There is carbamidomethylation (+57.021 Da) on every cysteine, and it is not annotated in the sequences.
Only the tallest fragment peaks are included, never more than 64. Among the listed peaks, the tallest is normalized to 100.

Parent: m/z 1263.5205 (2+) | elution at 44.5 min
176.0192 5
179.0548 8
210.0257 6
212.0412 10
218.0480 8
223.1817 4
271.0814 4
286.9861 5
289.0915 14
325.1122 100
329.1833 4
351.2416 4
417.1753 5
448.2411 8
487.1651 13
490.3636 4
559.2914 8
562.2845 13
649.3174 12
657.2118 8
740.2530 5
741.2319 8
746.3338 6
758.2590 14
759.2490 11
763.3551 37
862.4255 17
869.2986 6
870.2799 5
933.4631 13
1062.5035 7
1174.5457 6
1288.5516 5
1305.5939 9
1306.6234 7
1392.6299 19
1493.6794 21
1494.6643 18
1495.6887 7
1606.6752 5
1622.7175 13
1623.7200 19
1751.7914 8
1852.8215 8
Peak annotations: 448.24 [y4], 562.28 [y5 +N], 649.32 [y6 +S], 763.36 [y7 +N], 862.43 [y8 +V], 933.46 [y9 +A], 1062.50 [y10 +E], 1305.59 [y12 +NE], 1392.63 [y13 +S], 1493.68 [y14 +T], 1622.72 [y15 +E], 329.18 [y3-H2O], 746.33 [y7-NH3], 1288.55 [y12-NH3], 657.21 [b6-H2O], 758.26 [b7-H2O], 759.25 [b7-NH3], 417.18 [int. NSNT], 1623.72 [y15 iso1]
Suggested sequence: ESDDNNTQETSNEEAVNSNTEAK, very high, 99%
Elemental formula: C96H152N30O50 | Theoretical neutral mass: 2525.0274 Da | Precursor mass error: -0.4 ppm | Intensity explained: 47% | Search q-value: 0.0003 | Protein match: LD38910p (Dmel\CG8441, Q7K1V1) | Location: 200-222 | Species: Drosophila melanogaster

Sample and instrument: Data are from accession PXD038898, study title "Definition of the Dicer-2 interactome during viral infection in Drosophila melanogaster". The sample was prepared from Drosophila melanogaster. Sample conditions: material: whole adult flies; extract: anti-GFP immunoprecipitate. Digest: trypsin. The spectra were recorded on Q Exactive.